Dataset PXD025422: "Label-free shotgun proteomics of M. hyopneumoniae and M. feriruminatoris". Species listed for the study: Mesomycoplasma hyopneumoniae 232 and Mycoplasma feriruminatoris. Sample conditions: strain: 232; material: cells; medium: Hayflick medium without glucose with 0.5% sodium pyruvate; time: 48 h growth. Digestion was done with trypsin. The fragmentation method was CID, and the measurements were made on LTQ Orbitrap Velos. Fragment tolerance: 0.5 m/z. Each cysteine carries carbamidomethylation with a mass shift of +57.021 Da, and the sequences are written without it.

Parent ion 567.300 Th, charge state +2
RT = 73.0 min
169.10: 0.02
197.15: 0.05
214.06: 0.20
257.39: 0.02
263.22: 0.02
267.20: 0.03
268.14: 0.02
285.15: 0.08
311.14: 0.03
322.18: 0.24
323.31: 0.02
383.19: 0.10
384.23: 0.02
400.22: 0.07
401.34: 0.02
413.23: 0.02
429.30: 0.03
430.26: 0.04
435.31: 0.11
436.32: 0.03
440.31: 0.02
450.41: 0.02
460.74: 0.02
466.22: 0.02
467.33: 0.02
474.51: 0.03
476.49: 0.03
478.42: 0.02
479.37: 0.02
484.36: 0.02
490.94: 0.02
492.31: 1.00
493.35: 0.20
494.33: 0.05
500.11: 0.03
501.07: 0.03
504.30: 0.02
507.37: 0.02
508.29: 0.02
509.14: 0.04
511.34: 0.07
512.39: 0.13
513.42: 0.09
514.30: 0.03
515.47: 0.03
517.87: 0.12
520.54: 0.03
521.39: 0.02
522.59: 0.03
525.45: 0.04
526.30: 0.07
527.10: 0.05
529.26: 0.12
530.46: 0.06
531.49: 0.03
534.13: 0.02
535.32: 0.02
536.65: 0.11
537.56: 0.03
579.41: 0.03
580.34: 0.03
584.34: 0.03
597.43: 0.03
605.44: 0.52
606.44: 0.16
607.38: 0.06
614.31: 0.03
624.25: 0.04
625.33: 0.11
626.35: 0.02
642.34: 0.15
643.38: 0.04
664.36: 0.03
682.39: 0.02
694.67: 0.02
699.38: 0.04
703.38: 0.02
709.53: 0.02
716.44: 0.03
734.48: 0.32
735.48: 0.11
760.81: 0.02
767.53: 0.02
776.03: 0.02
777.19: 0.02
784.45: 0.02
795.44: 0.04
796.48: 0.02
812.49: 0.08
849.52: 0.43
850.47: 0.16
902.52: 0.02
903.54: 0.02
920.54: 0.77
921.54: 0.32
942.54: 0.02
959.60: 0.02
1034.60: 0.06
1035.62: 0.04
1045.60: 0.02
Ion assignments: 322.18: y2; 435.31: y3; 492.31: y4; 605.44: y5; 734.48: y6; 849.52: y7; 920.54: y8; 1034.60: y9; 517.87: y9^2; 214.06: b2; 285.15: b3; 400.22: b4; 529.26: b5; 642.34: b6; 699.38: b7; 812.49: b8; 959.60: b9; 716.44: y6-18; 902.52: y8-18; 197.15: b2-17; 267.20: b3-18; 383.19: b4-17; 511.34: b5-18; 624.25: b6-18; 625.33: b6-17; 795.44: b8-17; 614.31: a6; 784.45: a8; 384.23: b4-17+i; 401.34: b4+i; 436.32: y3+i; 493.35: y4+i; 606.44: y5+i; 626.35: b6-17+i; 643.38: b6+i; 735.48: y6+i; 796.48: b8-17+i; 850.47: y7+i; 921.54: y8+i; 1035.62: y9+i
Plausible peptides:
1. VNADEIGLFR	99%
PTMs: none
Elemental formula: C50H80N14O16
Cleavages seen: 9 of 9
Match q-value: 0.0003
Protein's organism: Mesomycoplasma hyopneumoniae
Stretches of unproven order: none